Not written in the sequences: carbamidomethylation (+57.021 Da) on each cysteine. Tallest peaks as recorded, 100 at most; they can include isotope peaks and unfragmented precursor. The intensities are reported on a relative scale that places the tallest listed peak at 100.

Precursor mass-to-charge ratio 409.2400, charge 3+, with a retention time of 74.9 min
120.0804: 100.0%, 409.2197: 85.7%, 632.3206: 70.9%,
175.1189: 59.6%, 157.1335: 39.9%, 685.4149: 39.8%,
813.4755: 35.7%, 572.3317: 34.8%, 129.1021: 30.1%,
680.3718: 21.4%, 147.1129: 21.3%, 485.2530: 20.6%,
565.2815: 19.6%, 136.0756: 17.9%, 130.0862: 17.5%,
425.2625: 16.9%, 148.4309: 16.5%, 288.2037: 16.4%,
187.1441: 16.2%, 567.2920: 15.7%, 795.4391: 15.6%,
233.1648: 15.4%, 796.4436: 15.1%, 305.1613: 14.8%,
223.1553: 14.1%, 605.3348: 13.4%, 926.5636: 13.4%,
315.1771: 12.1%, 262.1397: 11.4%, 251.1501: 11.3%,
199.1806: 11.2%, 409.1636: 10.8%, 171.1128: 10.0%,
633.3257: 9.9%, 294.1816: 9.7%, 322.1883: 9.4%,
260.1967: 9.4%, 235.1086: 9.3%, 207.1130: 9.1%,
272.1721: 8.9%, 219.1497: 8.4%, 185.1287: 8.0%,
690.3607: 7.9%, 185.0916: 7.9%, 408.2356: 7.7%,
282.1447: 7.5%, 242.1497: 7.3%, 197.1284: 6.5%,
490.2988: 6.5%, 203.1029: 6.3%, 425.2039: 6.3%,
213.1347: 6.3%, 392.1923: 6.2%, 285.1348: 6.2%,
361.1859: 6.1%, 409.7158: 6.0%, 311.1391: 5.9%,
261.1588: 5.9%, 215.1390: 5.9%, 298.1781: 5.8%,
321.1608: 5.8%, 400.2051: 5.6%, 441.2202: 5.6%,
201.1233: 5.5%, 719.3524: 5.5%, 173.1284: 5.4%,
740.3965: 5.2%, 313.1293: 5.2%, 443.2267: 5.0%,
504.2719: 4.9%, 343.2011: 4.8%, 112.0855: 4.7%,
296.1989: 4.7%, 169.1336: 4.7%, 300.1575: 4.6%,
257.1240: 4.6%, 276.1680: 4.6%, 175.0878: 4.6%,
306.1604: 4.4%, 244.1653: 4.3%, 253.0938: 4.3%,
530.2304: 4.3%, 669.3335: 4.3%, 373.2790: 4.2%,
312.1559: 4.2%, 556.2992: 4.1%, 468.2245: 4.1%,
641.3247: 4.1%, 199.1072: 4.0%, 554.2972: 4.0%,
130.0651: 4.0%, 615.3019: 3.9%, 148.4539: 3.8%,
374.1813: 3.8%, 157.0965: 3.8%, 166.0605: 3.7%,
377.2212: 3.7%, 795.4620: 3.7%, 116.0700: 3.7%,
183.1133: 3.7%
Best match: PTTLQLFHIR - 99%
PTMs: none; Formula: C57H92N16O14; Precursor mass error: +0.2 ppm; Cleavages seen: 8 of 9; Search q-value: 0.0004; Measured neutral mass: 1224.698 Da; Order taken from the database: P1-T2
Assignments: 175.1189 -> y1, 288.2037 -> y2, 425.2625 -> y3, 213.1347 -> y3(2+), 572.3317 -> y4, 685.4149 -> y5, 813.4755 -> y6, 926.5636 -> y7, 199.1072 -> b2, 300.1575 -> b3, 282.1447 -> b3-H2O, 171.1128 -> a2, 343.2011 -> int(TLQ), 112.0855 -> imm R-NH3, 120.0804 -> imm F

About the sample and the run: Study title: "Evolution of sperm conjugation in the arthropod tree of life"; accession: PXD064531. Sample conditions: organism: Cuerna striata; material: spermatostyles (pooled from several males); extract: SDS-PAGE gel slice, in-gel tryptic digest; fraction: gel slice 2. The protease here was trypsin. Acquisition instrument: Orbitrap Fusion Lumos.